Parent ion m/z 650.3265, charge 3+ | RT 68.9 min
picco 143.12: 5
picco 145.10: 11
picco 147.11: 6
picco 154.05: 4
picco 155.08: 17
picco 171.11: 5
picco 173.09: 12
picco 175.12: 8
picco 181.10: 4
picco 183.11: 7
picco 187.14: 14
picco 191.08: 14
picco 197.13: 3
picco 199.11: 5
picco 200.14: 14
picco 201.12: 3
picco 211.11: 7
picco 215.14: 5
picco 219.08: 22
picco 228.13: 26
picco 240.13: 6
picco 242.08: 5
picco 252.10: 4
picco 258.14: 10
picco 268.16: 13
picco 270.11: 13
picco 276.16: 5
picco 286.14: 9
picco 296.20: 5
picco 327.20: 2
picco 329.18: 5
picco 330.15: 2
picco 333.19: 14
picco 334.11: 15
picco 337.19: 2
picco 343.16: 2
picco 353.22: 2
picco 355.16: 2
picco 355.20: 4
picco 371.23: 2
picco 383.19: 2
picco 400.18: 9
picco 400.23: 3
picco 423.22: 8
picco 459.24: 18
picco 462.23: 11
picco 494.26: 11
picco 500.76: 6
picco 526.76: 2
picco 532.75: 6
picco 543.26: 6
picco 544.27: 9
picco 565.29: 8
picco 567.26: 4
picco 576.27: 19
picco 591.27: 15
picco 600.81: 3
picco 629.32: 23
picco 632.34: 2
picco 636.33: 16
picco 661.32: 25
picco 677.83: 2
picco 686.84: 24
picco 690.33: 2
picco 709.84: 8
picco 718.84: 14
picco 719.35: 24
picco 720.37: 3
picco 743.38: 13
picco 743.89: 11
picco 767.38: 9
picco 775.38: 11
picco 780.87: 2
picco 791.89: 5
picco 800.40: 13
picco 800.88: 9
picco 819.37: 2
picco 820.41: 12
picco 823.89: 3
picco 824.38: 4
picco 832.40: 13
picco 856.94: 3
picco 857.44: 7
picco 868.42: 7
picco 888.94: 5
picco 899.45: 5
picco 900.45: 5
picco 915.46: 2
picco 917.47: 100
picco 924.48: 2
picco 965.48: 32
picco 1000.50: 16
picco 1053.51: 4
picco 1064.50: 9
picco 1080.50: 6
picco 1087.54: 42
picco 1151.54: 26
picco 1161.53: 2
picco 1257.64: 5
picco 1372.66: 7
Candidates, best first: {"ATLNLDGISM[+15.9949]PTKEEGTR": "99%"}
Chemical formula: C80H137N23O31S | Calculated monoisotopic mass: 1947.9572 Da | Share of listed intensity explained: 59% | Cleavages seen: 13 of 17 | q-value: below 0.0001 | From protein: DUOX (MEDL_49121, A0A8S3TS27) | Position in protein: 462-479 | Species: Mytilus edulis | Precursor neutral mass: 1947.958 Da | Stretches of unproven order: A1-T2, G7-I8, T12-K13, G16-T17
Peak identities: 145.10 is a2; 155.08 is b2-H2O; 173.09 is b2; 175.12 is y1; 240.13 is internal GIS-H2O; 258.14 is internal GIS; 268.16 is b3-H2O; 286.14 is internal LDG; 327.20 is internal PTK; 329.18 is internal TLN; 333.19 is y3; 343.16 is internal NLD; 383.19 is b4-NH3; 459.24 is y8^2+; 462.23 is y4; 500.76 is y9-CH4SO^2+; 532.75 is y9^2+; 544.27 is y10-CH4SO^2+; 567.26 is y10-H2O^2+; 576.27 is y10^2+; 591.27 is y5; 629.32 is y12-CH4SO^2+; 661.32 is y12^2+; 686.84 is y13-CH4SO^2+; 709.84 is y13-H2O^2+; 718.84 is y13^2+; 743.38 is y14-CH4SO^2+; 775.38 is y14^2+; 800.40 is y15-CH4SO^2+; 820.41 is y7; 823.89 is y15-NH3^2+; 824.38 is y15-NH3^2+ M+1; 832.40 is y15^2+; 856.94 is y16-CH4SO^2+; 888.94 is y16^2+; 899.45 is y8-H2O; 900.45 is y8-NH3; 917.47 is y8; 1000.50 is y9-CH4SO; 1064.50 is y9; 1087.54 is y10-CH4SO; 1151.54 is y10; 1257.64 is y12-CH4SO; 1372.66 is y13-CH4SO
Likely co-fragmented peptide: M[+15.9949]ADPTMAAAFEK, 2+, precursor 649.79. Ions: 147.11 is y1; 219.08 is b2; 276.16 is y2; 334.11 is b3; 423.22 is y3; 494.26 is y4; 565.29 is y5; 636.33 is y6; 767.38 is y7; 868.42 is y8; 965.48 is y9; 1080.50 is y10

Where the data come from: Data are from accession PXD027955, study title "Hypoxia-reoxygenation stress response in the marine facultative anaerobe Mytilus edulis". Sample species: Mytilus edulis. Conditions of this sample: material: digestive gland mitochondria; extract: phosphoprotein enrichment; treatment: normoxic control. Protease for the digest: trypsin. Measured on Q Exactive.